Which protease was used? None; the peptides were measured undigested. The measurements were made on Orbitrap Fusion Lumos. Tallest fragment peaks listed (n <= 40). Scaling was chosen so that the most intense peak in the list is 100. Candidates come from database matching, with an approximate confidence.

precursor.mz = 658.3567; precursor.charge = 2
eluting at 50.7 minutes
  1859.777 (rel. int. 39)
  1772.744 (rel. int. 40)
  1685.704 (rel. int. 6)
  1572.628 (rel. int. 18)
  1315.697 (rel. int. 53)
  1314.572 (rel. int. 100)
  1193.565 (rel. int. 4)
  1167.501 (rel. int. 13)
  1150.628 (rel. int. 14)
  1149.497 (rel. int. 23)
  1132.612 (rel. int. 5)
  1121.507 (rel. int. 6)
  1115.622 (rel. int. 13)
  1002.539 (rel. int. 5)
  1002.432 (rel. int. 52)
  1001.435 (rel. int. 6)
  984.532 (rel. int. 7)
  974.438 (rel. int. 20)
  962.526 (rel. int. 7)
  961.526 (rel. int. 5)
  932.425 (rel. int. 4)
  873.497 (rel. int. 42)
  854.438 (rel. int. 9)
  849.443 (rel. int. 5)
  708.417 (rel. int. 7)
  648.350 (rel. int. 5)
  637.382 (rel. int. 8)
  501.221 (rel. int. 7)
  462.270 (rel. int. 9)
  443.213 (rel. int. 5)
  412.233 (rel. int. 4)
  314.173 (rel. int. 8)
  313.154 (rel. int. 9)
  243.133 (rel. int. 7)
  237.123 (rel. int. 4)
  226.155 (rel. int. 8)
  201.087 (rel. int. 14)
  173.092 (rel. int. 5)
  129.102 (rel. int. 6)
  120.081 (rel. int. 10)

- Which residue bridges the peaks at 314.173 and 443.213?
  The separation is 129.040, consistent with glutamate (E) at residue mass 129.043.

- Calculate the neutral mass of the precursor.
  1314.699 Da, found by subtracting 1.00728 from the m/z and multiplying the difference by 2.

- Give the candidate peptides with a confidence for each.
  AELEPKWPKAF [0.99]

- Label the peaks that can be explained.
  {"y2": 237.123, "y4": 462.270, "y5": 648.350, "y7": 873.497, "y8": 1002.539, "y9": 1115.622, "b2": 201.087, "b3": 314.173, "b4": 443.213, "b7": 854.438, "b10": 1150.628, "y8-H2O": 984.532, "b10-H2O": 1132.612, "a2": 173.092, "precursor": 1315.697, "internal PKW": 412.233, "internal PKWPK": 637.382, "internal PKWPKA": 708.417, "F immonium": 120.081}

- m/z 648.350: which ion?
  Ion: y5. m/z: 648.350. Corresponds to the last 5 residues (WPKAF), charge 1+.

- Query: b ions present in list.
  b2, b3, b4, b7 and b10.

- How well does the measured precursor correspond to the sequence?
  Calc. m/z 658.3559, error +1.2 ppm.

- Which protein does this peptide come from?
  Alpha-1,3-mannosyl-glycoprotein 2-beta-N-acetylglucosaminyltransferase (MGAT1, P26572), residues 277 to 287.